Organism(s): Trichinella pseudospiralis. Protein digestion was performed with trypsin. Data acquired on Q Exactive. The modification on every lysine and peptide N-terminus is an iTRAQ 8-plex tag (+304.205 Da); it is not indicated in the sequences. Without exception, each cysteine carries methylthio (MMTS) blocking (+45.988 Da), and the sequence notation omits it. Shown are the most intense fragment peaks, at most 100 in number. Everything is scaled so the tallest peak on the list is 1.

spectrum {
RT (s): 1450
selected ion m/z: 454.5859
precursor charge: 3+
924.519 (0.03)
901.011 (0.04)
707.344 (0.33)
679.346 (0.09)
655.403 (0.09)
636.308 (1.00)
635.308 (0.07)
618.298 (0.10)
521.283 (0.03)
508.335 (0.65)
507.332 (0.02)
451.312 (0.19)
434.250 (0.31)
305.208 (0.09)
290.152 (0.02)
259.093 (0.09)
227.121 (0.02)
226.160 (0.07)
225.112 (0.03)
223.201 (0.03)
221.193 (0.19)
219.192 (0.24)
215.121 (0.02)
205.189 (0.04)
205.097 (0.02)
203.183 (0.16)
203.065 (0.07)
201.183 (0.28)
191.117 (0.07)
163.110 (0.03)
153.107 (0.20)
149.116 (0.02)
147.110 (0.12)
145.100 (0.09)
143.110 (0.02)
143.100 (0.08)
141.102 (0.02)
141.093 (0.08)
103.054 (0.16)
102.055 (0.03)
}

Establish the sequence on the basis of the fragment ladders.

Given a precursor m/z of 454.5859 and a charge of 3+, the neutral mass equals 1360.736 Da.

y ladder, starting at 19.018 for water plus a proton, read from the C-terminus:
y1 451.312: +432.294 = K(+304.21)
y2 508.335: +57.023 = G
y3 655.403: +147.068 = F
How far from the last y ion to MH+? 706.34 = a gap, not read here

b series, N-terminal end first, starting from the mass of a proton (1.007):
b1 434.250: +433.243 = E with the terminal +304.21
b2 521.283: +87.033 = S
b3 636.308: +115.025 = D
b4 707.344: +71.036 = A
The last b ion falls 636.39 short of MH+ minus water, which corresponds to a gap, not read here

Answer: the peptide is ESDAFGK, with calculated mass 1360.745 Da.

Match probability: 99%
Peak annotations: 102.055 is imm E, 203.065 is internal SD, 205.097 is internal FG, 226.160 is y1++, 305.208 is tag ion, 434.250 is b1, 451.312 is y1, 508.335 is y2, 521.283 is b2, 618.298 is b3-H2O, 636.308 is b3, 655.403 is y3, 679.346 is a4, 707.344 is b4